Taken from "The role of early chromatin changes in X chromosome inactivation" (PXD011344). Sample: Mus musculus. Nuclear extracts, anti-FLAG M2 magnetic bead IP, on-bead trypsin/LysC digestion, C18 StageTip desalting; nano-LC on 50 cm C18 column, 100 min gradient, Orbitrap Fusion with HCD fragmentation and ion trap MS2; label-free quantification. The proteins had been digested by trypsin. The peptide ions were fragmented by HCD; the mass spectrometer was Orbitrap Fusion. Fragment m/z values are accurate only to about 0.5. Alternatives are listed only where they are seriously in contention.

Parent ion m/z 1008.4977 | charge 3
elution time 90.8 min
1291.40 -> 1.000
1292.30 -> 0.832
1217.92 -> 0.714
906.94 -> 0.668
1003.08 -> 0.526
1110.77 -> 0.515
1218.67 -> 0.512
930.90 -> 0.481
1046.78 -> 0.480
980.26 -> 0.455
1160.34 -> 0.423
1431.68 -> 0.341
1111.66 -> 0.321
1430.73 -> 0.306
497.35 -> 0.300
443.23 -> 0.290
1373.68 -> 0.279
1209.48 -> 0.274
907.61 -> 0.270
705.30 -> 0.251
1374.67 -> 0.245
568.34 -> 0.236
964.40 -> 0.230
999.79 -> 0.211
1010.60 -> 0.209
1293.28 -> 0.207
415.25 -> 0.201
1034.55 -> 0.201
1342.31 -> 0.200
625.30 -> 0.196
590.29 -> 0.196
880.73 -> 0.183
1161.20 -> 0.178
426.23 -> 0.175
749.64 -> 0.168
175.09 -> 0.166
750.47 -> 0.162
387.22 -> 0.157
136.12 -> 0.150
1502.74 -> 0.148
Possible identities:
  SFAHFDVQSMLFDLNEAAANRVSVAQR: probable
Modifications: none; Intensity explained: 48%; Bond coverage: 11 of 26; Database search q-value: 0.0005; Protein match: Signal-induced proliferation-associated 1-like protein 3 (Sipa1l3, G3X9J0); Location: 332-358; Species: Mus musculus; Order taken from the database: S1-F2, F12-Q26
Assigned peaks: 175.09 y1+, 415.25 a4+, 443.23 b4+, 590.29 b5+, 625.30 y17+++, 705.30 b6+, 880.73 y16++, 906.94 y24+++, 930.90 y25+++, 1003.08 y18++, 1046.78 y19++, 1110.77 y20++, 1160.34 y21++, 1217.92 y22++, 1291.40 y23++